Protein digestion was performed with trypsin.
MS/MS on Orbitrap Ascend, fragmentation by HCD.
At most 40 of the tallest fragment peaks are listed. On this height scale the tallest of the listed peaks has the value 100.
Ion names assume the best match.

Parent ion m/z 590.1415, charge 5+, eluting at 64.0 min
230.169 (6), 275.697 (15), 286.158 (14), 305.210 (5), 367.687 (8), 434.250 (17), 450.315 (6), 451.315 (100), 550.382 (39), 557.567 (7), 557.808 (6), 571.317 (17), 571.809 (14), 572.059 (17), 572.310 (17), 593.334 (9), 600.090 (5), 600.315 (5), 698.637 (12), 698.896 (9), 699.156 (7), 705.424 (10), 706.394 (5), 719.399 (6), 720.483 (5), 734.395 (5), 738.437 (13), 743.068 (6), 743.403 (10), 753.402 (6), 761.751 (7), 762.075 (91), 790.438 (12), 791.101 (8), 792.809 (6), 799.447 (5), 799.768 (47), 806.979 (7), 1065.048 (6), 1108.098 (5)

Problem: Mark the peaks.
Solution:
  451.315 y1 +K[TMTpro]
  550.382 y2 +V
  275.697 y2++
  720.483 y4 +GL
  705.424 y13+++
  738.437 y14+++ +V
  792.809 y15+++ +Y
  434.250 b1 +[TMTpro]-E
  571.317 b2 +H
  286.158 b2++
  367.687 b3++ +Y
  719.399 b12+++
  743.068 b13+++ +A
  762.075 b14+++ +G
  799.768 b15+++ +L
  706.394 a3
  305.210 tag ion
  743.403 b13+++ isotope

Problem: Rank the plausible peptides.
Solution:
1. [TMTpro]-EHYVDLK[TMTpro]DRPFFAGLVK[TMTpro] (0.99)

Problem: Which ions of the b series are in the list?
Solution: b1, b2, b3, b12, b13, b14 and b15.

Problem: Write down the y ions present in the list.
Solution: y1, y2, y4, y13, y14 and y15.